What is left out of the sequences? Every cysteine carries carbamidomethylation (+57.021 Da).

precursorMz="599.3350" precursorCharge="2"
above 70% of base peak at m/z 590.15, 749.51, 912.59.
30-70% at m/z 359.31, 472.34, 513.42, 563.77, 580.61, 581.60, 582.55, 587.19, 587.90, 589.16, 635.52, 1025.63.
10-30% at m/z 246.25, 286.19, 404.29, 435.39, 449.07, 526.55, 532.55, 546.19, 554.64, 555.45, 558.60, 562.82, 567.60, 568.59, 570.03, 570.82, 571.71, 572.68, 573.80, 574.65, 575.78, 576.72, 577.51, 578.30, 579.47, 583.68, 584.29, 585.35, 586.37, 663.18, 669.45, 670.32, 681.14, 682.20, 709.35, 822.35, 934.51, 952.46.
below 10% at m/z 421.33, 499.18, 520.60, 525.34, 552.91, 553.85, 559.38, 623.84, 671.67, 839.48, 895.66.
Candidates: {"TALYNYLLAR": 0.99}
PTMs: none
Elemental formula: C56H88N14O15
Calculated mass: 1196.6554 Da
Share of listed intensity explained: 35%
Protein's organism: Saccharomyces cerevisiae
Order not fixed by the main ion series: T1-A2, A9-R10
Fragment assignments:
246.25  y2
359.31  y3
472.34  y4
635.52  y5
749.51  y6
912.59  y7
1025.63  y8
513.42  y8++
286.19  b3
839.48  b7
709.35  b6-NH3
934.51  b8-H2O
421.33  a4
590.15  precursor-H2O++

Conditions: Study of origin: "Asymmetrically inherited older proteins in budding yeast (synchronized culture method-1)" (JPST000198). Organism of origin: Saccharomyces cerevisiae. Sample details: material: mother cells; treatment: alpha-factor synchronization; time: one cell cycle after G1 release; fraction: fraction 21. Enzymatic digestion was performed using trypsin. Data acquired on LTQ Orbitrap. Low-resolution MS/MS; allow 0.5 m/z on fragment masses.